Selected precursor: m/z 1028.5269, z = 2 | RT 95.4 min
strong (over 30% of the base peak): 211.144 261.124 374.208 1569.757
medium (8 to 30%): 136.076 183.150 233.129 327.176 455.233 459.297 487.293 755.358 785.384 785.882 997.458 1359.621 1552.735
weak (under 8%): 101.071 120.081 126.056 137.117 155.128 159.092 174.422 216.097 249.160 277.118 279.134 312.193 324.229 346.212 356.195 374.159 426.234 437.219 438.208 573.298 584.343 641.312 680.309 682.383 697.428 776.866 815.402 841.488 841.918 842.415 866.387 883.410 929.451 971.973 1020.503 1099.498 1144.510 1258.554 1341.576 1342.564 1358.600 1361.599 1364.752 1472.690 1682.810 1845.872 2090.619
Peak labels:
  155.128 y1
  327.176 y3
  455.233 y4
  641.312 y5
  755.358 y6
  883.410 y7
  997.458 y8
  1144.510 y9
  1258.554 y10
  1359.621 y11
  680.309 y11(2+)
  1472.690 y12
  1569.757 y13
  785.384 y13(2+)
  1682.810 y14
  841.918 y14(2+)
  1845.872 y15
  971.973 y16(2+)
  211.144 b2
  374.208 b3
  487.293 b4
  584.343 b5
  697.428 b6
  137.117 y1-18
  437.219 y4-18
  438.208 y4-17
  866.387 y7-17
  1342.564 y11-17
  1552.735 y13-17
  776.866 y13-17(2+)
  356.195 b3-18
  183.150 a2
  346.212 a3
  459.297 a4
  216.097 internal-TN
  233.129 internal-PY-28
  261.124 internal-PY
  312.193 internal-PIT
  324.229 internal-LPI
  426.234 internal-PITN
  101.071 immonium Q
  120.081 immonium F
  136.076 immonium Y
  159.092 immonium W
  785.882 y13(2+) isotope
  842.415 y14(2+) isotope
Proposed sequence: IPYLPITNFNQNWQDGK[Label:13C(6)15N(2)]
Probability correct: 0.99
Modified residues: a heavy SILAC label on K17; Molecular formula: C89[13C]6H138N22[15N]2O27; Precursor error: +4.2 ppm; Share of listed intensity explained: 91%; Bonds covered: 15 of 16; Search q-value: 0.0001; Protein: Filamin-B (FLNB, O75369); Residues: 153-169; Organism: Homo sapiens

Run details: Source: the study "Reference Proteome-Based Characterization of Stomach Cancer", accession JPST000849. organism=Homo sapiens. Digestion protease: trypsin. Fragmentation was carried out by HCD, with Q Exactive as the instrument.